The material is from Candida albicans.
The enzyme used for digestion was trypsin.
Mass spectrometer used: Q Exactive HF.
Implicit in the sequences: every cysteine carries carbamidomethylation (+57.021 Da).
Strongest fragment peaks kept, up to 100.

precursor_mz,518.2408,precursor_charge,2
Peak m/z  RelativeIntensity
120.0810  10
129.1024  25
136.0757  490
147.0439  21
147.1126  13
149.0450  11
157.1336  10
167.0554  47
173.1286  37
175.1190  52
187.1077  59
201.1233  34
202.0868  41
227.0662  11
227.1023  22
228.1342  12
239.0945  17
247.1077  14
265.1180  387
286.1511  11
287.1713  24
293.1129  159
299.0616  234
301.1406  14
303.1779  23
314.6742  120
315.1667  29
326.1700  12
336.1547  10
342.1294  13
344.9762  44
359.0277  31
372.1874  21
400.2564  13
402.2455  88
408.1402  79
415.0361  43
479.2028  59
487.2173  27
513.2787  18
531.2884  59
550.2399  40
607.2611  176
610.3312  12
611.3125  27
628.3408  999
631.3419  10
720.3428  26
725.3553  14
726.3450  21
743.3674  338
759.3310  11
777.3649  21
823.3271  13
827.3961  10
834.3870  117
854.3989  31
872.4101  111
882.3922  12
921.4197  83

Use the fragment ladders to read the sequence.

The precursor ion at m/z 518.2408 carries charge 2+, so its neutral mass is 1034.467 Da.

Take water plus a proton (19.018) as the start and read the y series from the C-terminus:
y1 175.1190: +156.1012 = R
y2 303.1779: +128.0589 = Q
y3 402.2455: +99.0676 = V
y4 531.2884: +129.0429 = E
y5 628.3408: +97.0524 = P
y6 743.3674: +115.0266 = D
y7 872.4101: +129.0427 = E
Taking the last y ion from MH+ leaves 163.06 = Y

We read the b series from the N-terminus, starting from a proton (1.007):
b2 293.1129: +292.1056 = a gap (could be E + Y, in either order)
b3 408.1402: +115.0273 = D

Result: YEDPEVQR, 1034.467 Da (calculated).

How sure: very high
Peak assignments: immonium Y (136.0757); y1 (175.1190); PE internal (227.1023); VQ internal (228.1342); a2 (265.1180); y2-NH3 (286.1511); b2 (293.1129); y2 (303.1779); y5++ (314.6742); PEV internal (326.1700); EDP internal (342.1294); y6++ (372.1874); y3 (402.2455); b3 (408.1402); y4-H2O (513.2787); y4 (531.2884); y5-H2O (610.3312); y5-NH3 (611.3125); y5 (628.3408); y6-H2O (725.3553); y6-NH3 (726.3450); y6 (743.3674); y7-H2O (854.3989); y7 (872.4101)